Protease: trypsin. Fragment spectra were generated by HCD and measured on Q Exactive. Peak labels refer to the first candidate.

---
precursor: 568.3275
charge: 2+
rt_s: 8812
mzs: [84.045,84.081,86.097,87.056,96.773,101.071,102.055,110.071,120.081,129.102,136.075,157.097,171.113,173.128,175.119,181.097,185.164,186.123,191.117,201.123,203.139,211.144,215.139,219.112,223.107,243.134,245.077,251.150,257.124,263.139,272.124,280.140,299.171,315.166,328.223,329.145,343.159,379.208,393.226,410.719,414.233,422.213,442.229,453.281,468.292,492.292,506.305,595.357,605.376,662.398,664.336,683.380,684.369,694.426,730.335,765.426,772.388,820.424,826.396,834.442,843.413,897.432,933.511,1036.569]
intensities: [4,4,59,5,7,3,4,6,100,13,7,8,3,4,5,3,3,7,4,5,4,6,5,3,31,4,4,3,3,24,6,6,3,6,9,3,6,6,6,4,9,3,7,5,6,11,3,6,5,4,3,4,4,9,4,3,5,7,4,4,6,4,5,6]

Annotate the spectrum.
86.097 imm. L/I, 110.071 imm. H, 129.102 a2, 157.097 b2, 203.139 y2, 272.124 b3, 280.140 internal-AAH, 329.145 b4, 343.159 internal-GDGL, 379.208 internal-VAAH, 393.226 internal-AAHI, 410.719 b9^2+, 414.233 a5, 442.229 b5, 453.281 y4, 595.357 y6, 694.426 y7, 820.424 b9, 933.511 b10, 1036.569 y11

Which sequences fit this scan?
1) VGDGLVAAHIIA	almost certain

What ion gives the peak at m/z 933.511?
m/z 933.511: b10, the first 10 residues (VGDGLVAAHI), charge 1+.

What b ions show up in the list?
b2, b3, b4, b5, b9 and b10.

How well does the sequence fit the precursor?
Theoretical m/z 568.3271; mass error +0.7 ppm.

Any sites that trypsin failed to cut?
The peptide contains none.